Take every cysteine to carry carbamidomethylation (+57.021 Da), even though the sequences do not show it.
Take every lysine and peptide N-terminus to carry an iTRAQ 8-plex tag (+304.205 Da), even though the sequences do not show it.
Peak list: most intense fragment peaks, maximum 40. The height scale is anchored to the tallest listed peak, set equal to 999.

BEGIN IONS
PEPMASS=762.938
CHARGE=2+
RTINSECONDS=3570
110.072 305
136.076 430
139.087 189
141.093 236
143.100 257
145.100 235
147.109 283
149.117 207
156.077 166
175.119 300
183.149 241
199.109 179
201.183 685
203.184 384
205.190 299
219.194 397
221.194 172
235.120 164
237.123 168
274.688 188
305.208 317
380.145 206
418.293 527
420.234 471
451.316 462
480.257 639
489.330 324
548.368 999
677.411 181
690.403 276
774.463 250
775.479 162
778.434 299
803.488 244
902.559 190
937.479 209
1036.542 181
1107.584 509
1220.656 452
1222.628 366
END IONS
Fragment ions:
175.119,y1+
418.293,b1+
480.257,y4+
489.330,b2+
937.479,y9+
1036.542,y10+
1107.584,y11+
Proposed peptides:
* LAVGSVVDSAFR (highly likely)
Modifications: only the fixed ones
Calculated monoisotopic mass: 1523.8614 Da
Explained intensity: 21%
Bond coverage: 5 of 11
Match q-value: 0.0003
Source protein: Podocan (PODN, Q7Z5L7)
Protein positions: 558-569
Protein's organism: Homo sapiens
Measured neutral mass: 1523.861 Da

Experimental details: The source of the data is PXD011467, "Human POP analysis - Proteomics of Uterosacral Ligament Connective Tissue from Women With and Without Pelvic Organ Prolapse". Sample: Homo sapiens. Conditions of this sample: material: uterosacral ligament connective tissue. Proteolysis was carried out with trypsin. Instrument of acquisition: Q Exactive.